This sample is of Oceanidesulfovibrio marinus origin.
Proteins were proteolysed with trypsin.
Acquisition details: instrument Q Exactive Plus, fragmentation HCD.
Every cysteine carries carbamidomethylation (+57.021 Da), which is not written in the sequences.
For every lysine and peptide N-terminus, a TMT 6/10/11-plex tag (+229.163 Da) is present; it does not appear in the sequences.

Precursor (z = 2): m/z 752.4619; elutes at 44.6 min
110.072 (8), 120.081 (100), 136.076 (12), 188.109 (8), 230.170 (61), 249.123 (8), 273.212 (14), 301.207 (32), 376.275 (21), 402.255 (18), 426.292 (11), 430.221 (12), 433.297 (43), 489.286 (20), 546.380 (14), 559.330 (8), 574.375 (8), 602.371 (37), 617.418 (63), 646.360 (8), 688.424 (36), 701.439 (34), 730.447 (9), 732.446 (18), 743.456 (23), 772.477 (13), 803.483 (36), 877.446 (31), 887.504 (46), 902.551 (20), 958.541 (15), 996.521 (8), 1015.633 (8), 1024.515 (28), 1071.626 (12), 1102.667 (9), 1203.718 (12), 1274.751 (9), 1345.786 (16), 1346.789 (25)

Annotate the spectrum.
y4 = 617.418, tag ion = 230.170, b7 = 887.504, y2 = 433.297, b4 = 602.371, y6 = 803.483, b5 = 701.439, b1 = 301.207, parent-18^2+ = 743.456, y1 = 376.275, y7 = 902.551, b3 = 489.286, y5 = 732.446, b2 = 402.255, b8 = 958.541, y3 = 546.380, a1 = 273.212, b6 = 772.477, b9 = 1071.626, y10 = 1203.718, y9 = 1102.667, y8 = 1015.633, a4 = 574.375

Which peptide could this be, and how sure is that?
#1 ATSLVADALGK | confident, 99%

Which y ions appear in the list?
y1, y2, y3, y4, y5, y6, y7, y8, y9 and y10.

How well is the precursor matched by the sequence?
Calculation gives m/z 752.4610, hence an error of +1.2 ppm.

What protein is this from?
L-dopachrome isomerase (DQK91_19895, A0A6P1ZAV3), residues 24 to 34.

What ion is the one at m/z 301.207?
At m/z 301.207 the ion is b1, which denotes the first residue (A), charge 1+.